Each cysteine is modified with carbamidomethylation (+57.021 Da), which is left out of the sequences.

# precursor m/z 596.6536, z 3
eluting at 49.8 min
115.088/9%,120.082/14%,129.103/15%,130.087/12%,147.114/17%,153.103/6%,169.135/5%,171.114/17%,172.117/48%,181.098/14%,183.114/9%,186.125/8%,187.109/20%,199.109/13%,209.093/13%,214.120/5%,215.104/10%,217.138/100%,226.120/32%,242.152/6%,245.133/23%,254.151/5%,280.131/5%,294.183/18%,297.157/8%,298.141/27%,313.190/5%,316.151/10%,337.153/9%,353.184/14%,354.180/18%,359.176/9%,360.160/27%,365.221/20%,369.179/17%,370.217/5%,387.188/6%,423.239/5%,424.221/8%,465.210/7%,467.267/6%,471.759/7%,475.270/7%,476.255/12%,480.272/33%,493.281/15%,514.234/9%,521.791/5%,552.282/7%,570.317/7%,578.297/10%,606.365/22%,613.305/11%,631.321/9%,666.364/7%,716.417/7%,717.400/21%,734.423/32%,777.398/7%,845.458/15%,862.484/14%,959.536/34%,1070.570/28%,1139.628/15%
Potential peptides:
1. MLN(+0.98)VTAPTPQQLQAFK [99%]
Modifications: deamidation on N3 | Chemical formula: C80H130N20O24S | Monoisotopic mass: 1786.9288 Da | Share of listed intensity explained: 75% | From protein: Serine/threonine-protein kinase B-raf (BRAF, P15056) | Species: Homo sapiens | Neutral mass: 1786.939 Da | Residues the ladder does not order: M1-L2, V4-A6, P7-T8
Assigned peaks: y(1) = 147.11, y(2) = 294.18, y(3) = 365.22, y(3)++ = 183.11, y(4) = 493.28, y(5) = 606.37, y(6) = 734.42, y(7) = 862.48, y(8) = 959.54, y(8)++ = 480.27, b(2) = 245.13, b(3) = 360.16, b(6) = 631.32, y(1)-H2O = 129.10, y(1)-NH3 = 130.09, y(4)-H2O = 475.27, y(4)-NH3 = 476.26, y(6)-NH3 = 717.40, y(7)-NH3 = 845.46, y(8)-NH3++ = 471.76, y(9)-H2O++ = 521.79, y(10)-H2O = 1139.63, y(10)-H2O++ = 570.32, b(6)-H2O = 613.31, a(2) = 217.14, internal PT-CO = 171.11, internal PT-H2O = 181.10, internal N(+0.98)V-CO = 187.11, internal PT = 199.11, internal N(+0.98)V = 215.10, internal PQ = 226.12, internal QL = 242.15, internal N(+0.98)VT-H2O = 298.14, internal LQA = 313.19, internal N(+0.98)VT = 316.15, internal PQQ = 354.18, internal N(+0.98)VTA = 387.19, internal PTPQ = 424.22, internal PQQL = 467.27, internal PTPQQ = 552.28, internal PQQLQA = 666.36, F immonium = 120.08

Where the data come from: The sample material stems from Homo sapiens. Protease: trypsin. Fragmentation method: HCD.